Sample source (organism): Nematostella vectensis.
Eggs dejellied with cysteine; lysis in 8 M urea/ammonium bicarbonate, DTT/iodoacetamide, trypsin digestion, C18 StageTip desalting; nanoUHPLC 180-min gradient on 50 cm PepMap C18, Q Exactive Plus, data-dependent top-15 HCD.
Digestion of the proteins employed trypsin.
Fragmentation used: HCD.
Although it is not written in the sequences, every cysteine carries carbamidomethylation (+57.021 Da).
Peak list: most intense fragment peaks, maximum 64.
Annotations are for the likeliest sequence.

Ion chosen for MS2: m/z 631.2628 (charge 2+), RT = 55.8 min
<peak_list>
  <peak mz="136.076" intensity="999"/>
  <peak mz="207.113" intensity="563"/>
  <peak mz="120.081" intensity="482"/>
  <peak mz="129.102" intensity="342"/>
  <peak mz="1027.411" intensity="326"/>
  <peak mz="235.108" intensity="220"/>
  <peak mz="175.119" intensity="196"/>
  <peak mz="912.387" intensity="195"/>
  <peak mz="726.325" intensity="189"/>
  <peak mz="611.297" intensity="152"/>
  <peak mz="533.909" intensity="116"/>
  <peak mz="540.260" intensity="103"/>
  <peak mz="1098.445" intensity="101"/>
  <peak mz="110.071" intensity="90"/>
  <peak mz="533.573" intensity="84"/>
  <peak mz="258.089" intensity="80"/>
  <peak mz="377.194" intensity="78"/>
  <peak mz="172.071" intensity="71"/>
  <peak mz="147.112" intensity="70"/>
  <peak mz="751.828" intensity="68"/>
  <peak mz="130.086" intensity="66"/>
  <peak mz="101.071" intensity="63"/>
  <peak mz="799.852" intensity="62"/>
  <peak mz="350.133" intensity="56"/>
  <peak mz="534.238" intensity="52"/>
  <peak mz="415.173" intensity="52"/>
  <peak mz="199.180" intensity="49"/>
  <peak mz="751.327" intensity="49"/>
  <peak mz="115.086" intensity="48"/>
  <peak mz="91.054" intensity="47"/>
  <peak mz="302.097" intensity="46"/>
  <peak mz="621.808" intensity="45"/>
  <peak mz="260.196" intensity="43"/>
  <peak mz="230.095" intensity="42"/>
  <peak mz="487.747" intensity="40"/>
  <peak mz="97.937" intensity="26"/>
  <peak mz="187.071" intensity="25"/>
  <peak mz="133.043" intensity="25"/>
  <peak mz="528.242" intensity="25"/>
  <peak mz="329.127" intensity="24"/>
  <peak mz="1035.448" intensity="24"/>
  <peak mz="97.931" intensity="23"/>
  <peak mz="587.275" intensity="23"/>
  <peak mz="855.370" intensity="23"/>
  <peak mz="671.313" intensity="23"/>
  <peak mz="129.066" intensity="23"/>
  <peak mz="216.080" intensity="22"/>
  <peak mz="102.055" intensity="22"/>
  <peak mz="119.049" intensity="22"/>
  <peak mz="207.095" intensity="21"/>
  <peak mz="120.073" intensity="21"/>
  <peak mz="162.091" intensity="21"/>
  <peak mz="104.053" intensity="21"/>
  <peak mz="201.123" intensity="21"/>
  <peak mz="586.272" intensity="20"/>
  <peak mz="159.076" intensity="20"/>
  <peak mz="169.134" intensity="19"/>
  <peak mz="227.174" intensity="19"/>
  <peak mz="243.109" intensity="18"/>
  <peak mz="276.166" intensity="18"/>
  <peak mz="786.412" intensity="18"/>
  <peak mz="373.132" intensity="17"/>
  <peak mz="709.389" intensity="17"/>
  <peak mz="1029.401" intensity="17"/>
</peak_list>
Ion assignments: 175.119 (y1 +R); 377.194 (y3 +AM); 540.260 (y4 +Y); 611.297 (y5 +A); 726.325 (y6 +D); 855.370 (y7 +E); 912.387 (y8 +G); 1027.411 (y9 +D); 1098.445 (y10 +A); 235.108 (b2 +YA); 350.133 (b3 +D); 207.113 (a2); 159.076 (int. AD-CO); 187.071 (int. AD); 302.097 (int. DGE); 102.055 (E immonium); 104.053 (M immonium); 136.076 (Y immonium)
Possible peptides:
* YADGEDAYAMR (99%)
Elemental formula: C53H76N14O20S
Theoretical neutral mass: 1260.5081 Da
Intensity explained: 56%
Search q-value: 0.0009
Protein: N-terminal amino-acid N(alpha)-acetyltransferase NatA (NEMVEDRAFT_v1g230324, A7SJ87)
Position in protein: 138-148